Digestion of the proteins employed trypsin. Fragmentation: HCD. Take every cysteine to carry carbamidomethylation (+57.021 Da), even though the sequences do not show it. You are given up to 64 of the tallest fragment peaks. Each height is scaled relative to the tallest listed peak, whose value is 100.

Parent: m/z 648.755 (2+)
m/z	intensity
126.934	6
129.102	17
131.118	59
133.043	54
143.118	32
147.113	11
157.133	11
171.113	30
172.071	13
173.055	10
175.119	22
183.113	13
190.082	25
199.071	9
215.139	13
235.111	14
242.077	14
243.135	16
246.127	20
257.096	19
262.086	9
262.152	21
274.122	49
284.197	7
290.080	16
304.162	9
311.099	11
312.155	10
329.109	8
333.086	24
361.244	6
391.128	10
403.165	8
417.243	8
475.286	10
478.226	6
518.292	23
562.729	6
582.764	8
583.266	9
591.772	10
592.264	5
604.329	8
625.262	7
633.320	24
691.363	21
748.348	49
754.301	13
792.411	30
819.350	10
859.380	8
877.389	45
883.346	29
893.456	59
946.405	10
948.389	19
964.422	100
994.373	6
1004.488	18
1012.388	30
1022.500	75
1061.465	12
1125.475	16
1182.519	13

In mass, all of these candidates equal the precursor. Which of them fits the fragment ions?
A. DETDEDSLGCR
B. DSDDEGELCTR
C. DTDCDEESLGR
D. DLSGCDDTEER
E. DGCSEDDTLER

DGCSEDDTLER, option E. Matched b and y ions: 1 for A, 1 for B, 1 for C, 2 for D and 11 for E.

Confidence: 99%
Matched peaks:
175.119: y1
304.162: y2
417.243: y3
518.292: y4
633.320: y5
748.348: y6
877.389: y7
964.422: y8
562.729: y9++
173.055: b2
333.086: b3
859.380: y7-H2O
946.405: y8-H2O
133.043: immonium C(cam)
Further peaks fit a co-eluting peptide: LCETTSENTLK [z=2] - y1 147.113, b2 274.122, y3 361.244, b3 403.165, y4 475.286, y5 604.329, y6 691.363, y7 792.411, y8 893.456, y9 1022.500